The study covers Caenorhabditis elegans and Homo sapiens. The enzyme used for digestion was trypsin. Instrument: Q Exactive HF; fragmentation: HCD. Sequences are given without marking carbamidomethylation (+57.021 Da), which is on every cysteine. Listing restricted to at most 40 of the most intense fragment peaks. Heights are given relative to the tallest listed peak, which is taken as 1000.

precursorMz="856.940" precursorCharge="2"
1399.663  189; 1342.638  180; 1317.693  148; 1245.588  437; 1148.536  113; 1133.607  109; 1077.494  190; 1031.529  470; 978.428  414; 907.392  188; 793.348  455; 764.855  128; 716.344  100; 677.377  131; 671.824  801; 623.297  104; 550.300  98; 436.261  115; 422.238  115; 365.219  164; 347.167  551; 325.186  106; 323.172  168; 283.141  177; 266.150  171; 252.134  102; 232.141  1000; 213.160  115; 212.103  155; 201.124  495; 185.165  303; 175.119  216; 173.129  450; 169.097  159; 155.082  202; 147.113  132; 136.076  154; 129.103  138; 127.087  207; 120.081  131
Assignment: SLLGPPAVANPYADN[Deamidated]GR (99%)
Explained intensity: 77%; Bonds covered: 12 of 16; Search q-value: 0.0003; Protein match: Mitochondrial import inner membrane translocase subunit TIM50 (scpl-4, Q22647); Observed mass: 1711.865 Da
Marked peaks: 127.087: internal GP-CO | 136.076: imm(Y) | 155.082: internal GP | 169.097: internal PA | 173.129: a2 | 175.119: y1 | 201.124: b2 | 212.103: internal NP | 232.141: y2 | 252.134: internal GPP | 266.150: internal PPA | 283.141: internal ANP | 323.172: internal GPPA | 347.167: y3 | 365.219: internal LGPP | 550.300: internal PPAVAN | 623.297: y12(2+) | 671.824: y13(2+) | 793.348: y7 | 907.392: y8 | 978.428: y9 | 1077.494: y10 | 1148.536: y11 | 1245.588: y12 | 1342.638: y13 | 1399.663: y14